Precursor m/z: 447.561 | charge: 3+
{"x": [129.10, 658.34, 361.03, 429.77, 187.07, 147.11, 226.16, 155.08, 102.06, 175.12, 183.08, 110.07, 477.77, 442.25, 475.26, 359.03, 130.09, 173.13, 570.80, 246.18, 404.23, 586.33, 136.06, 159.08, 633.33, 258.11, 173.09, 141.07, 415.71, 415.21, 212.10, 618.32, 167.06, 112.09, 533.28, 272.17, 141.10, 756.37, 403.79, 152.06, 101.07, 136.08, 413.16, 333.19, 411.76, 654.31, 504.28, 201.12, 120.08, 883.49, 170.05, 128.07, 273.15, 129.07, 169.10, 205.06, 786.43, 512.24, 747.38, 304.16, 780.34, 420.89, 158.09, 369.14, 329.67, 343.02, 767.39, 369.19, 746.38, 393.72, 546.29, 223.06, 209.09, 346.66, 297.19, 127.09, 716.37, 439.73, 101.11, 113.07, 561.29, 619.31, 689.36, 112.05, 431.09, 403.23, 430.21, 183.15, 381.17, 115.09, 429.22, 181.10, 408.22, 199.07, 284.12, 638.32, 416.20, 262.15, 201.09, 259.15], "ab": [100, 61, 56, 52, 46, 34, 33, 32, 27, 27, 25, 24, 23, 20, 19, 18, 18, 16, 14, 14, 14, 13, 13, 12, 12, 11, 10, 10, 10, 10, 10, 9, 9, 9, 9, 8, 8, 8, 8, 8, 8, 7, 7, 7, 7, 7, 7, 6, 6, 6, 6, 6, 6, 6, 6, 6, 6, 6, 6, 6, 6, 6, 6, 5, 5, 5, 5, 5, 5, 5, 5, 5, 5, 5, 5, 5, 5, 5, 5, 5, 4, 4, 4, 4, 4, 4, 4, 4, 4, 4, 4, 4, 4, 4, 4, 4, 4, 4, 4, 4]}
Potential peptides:
#1 EAGEAPKPGEEVK: 99%
Share of listed intensity explained: 37%
Bonds covered: 9 of 12
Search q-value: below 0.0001
From protein: PH and SEC7 domain-containing protein 4 (PSD4, Q8NDX1)
Location: 507-519
Observed mass: 1339.661 Da
Residues the ladder does not order: E1-A2, G9-E11
Fragment annotation: 147.11 [y1] | 246.18 [y2] | 561.29 [y5] | 658.34 [y6] | 329.67 [y6++] | 786.43 [y7] | 393.72 [y7++] | 883.49 [y8] | 442.25 [y8++] | 477.77 [y9++] | 570.80 [y11++] | 201.09 [b2] | 258.11 [b3] | 129.10 [y1-H2O] | 130.09 [y1-NH3] | 533.28 [y10-H2O++] | 183.08 [b2-H2O] | 369.14 [b4-H2O] | 102.06 [a1] | 173.09 [a2] | 284.12 [PGE internal] | 297.19 [APK internal] | 413.16 [PGEE internal] | 512.24 [PGEEV internal] | 638.32 [PKPGEE internal] | 101.11 [imm(K)]

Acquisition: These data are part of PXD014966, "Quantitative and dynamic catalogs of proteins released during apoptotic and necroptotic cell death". The sample was taken from Homo sapiens. Digestion was done with trypsin. Precursor fragmentation: HCD.